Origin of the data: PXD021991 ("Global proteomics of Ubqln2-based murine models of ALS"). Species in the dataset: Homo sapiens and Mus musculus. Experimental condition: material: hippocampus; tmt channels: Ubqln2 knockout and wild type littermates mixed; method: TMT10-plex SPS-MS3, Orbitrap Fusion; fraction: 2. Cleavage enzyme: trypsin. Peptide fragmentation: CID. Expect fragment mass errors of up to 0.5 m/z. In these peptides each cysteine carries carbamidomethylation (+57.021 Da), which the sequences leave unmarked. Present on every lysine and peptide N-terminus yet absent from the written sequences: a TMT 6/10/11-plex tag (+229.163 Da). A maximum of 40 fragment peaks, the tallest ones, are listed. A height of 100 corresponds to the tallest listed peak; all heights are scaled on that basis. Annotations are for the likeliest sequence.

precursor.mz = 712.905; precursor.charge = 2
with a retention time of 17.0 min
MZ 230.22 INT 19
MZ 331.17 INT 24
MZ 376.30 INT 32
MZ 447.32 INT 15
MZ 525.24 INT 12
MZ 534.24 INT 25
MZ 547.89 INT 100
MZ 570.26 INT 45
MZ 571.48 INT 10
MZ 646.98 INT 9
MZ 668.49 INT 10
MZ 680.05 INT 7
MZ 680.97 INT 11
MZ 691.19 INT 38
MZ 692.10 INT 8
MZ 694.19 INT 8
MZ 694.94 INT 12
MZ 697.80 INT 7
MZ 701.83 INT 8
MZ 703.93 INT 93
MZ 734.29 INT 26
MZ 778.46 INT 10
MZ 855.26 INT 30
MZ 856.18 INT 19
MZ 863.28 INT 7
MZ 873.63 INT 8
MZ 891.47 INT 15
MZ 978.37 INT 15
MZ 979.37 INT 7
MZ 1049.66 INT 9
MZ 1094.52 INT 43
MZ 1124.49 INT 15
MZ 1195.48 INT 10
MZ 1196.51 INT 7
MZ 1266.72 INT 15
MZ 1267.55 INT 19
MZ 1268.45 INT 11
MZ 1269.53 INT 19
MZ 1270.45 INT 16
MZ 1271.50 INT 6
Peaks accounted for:
- 376.30: y1+ +K
- 534.24: y3+ +SA
- 734.29: y5+ +SL
- 1124.49: y9+
- 691.19: b5+
- 778.46: b6+ +S
- 891.47: b7+ +L
- 978.37: b8+ +S
- 1049.66: b9+ +A
- 447.32: y2+ or a3+
- 703.93: p-H2O++
- 692.10: b5+ isotope
- 979.37: b8+ isotope
Candidate: ASSSESLSAK
Chance of being right: 0.99
Modifications: only the fixed ones
Bonds covered: 6 of 9
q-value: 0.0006
Measured neutral mass: 1423.795 Da
Order not fixed by the main ion series: S2-E5